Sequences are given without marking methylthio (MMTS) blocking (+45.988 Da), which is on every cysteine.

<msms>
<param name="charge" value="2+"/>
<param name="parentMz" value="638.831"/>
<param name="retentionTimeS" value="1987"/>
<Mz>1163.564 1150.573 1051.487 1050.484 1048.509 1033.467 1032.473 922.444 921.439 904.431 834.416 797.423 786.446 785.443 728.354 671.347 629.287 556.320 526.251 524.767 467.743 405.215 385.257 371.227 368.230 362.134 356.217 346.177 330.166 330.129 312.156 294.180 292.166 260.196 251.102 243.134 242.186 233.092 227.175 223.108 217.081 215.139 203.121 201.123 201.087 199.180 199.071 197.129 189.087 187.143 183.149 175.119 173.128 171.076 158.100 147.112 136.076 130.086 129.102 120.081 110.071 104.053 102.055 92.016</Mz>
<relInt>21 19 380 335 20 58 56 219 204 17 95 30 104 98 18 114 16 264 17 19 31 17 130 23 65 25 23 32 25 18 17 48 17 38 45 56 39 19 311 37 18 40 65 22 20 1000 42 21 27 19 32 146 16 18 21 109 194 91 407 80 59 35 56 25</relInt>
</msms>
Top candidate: LIESYDGNPIR
Probability correct: 99%
Molecular formula: C56H89N15O19; Theoretical neutral mass: 1275.6459 Da; Matched intensity: 70%; Backbone bonds with an ion: 8 of 10; Species: Diaphorina citri; Order not fixed by the main ion series: G7-N8, P9-I10
What each peak is: 102.06 is E immonium; 136.08 is Y immonium; 175.12 is y1; 189.09 is int(ES-CO); 199.07 is int(ES-H2O); 199.18 is a2; 215.14 is int(IE-CO); 217.08 is int(ES); 223.11 is int(SY-CO); 227.18 is b2; 233.09 is int(SY-H2O); 243.13 is int(IE); 251.10 is int(SY); 312.16 is int(IES-H2O); 330.17 is int(IES); 356.22 is b3; 368.23 is y3-NH3; 385.26 is y3; 556.32 is y5; 671.35 is y6; 834.42 is y7; 921.44 is y8; 922.44 is y8 13C; 1032.47 is y9-H2O; 1033.47 is y9-NH3; 1050.48 is y9; 1051.49 is y9 13C; 1163.56 is y10

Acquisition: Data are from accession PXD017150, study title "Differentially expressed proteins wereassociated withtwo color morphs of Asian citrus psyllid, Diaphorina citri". Species sampled: Diaphorina citri. The study compares protein profiles of blue and non-blue (gray and yellow) color morphs of the Asian citrus psyllid, which differ in flight capacity and in how efficiently they transmit the Huanglongbing-associated bacterium. It also asks how infection with that bacterium changes the abundance of immunity-related proteins in each morph. The sample was digested using trypsin. The mass spectrometer used for acquisition was Q Exactive.